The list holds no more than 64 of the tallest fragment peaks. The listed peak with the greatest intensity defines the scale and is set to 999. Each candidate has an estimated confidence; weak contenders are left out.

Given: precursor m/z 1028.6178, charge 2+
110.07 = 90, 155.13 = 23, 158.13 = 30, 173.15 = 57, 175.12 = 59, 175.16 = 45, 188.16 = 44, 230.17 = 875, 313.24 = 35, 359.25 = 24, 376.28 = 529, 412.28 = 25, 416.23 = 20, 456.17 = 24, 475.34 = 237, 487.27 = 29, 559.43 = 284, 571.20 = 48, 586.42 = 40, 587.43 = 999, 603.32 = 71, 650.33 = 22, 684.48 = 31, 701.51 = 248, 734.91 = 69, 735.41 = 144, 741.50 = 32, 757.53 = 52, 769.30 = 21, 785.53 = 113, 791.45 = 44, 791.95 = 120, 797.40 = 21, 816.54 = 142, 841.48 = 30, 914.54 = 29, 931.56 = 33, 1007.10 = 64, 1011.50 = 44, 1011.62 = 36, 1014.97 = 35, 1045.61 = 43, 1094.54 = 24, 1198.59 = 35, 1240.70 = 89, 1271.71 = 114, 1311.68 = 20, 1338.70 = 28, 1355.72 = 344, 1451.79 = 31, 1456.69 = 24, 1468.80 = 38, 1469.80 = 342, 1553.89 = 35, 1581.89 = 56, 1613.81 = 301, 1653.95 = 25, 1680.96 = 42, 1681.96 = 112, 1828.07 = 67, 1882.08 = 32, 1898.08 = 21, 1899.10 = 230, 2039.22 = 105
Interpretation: (+229.16)-K(+229.16)PTPENDDILVK(+229.16) - very strong
PTMs: a TMT 6/10/11-plex tag on the N-terminus, a TMT 6/10/11-plex tag on K1 and a TMT 6/10/11-plex tag on K12
Precursor error: +1.3 ppm
Explained intensity: 72%
Bond coverage: 10 of 11
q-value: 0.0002
Protein's organism: Staphylococcus aureus
Observed mass: 2055.221 Da
Residues the ladder does not order: P4-E5
What each peak is: 376.28 = y(1), 475.34 = y(2), 701.51 = y(4), 816.54 = y(5), 931.56 = y(6), 1045.61 = y(7), 1271.71 = y(9), 1469.80 = y(11), 735.41 = y(11)++, 587.43 = b(1), 684.48 = b(2), 785.53 = b(3), 1011.62 = b(5), 1240.70 = b(7), 1355.72 = b(8), 1468.80 = b(9), 734.91 = b(9)++, 1581.89 = b(10), 791.45 = b(10)++, 1680.96 = b(11), 359.25 = y(1)-NH3, 914.54 = y(6)-NH3, 1338.70 = b(8)-NH3, 559.43 = a(1), 757.53 = a(3), 1553.89 = a(10), 456.17 = internal PEND, 571.20 = internal PENDD, 230.17 = whole tag

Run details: Material from Staphylococcus aureus was analysed. The sample: tmt mix: ticagrelor doses and temperatures (2D thermal proteome profiling). The peptides result from digestion with trypsin. Tandem mass spectra were obtained on Q Exactive.